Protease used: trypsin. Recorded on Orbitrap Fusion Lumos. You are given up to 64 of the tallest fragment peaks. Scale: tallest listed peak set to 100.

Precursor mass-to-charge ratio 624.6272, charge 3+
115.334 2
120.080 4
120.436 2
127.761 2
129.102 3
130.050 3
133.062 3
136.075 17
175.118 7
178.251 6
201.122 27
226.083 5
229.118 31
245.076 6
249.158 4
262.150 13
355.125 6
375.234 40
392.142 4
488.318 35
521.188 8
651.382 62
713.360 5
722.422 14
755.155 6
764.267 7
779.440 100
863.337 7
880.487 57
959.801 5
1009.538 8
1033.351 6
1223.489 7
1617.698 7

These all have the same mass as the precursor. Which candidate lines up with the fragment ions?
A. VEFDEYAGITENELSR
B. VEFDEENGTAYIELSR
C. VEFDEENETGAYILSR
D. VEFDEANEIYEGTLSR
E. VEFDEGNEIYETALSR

C fits best. b and y ions matched to peaks: 4 for A, 6 for B, 11 for C, 4 for D and 4 for E.

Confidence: 0.99
Assignments: y1 = 175.12, y2 = 262.15, y3 = 375.23, y4 = 488.32, y5 = 651.38, y6 = 722.42, y7 = 779.44, y8 = 880.49, y9 = 1009.54, b2 = 229.12, b7 = 863.34, a2 = 201.12, int DE = 245.08, int EFD = 392.14, int EFDE = 521.19, immonium F = 120.08, immonium Y = 136.08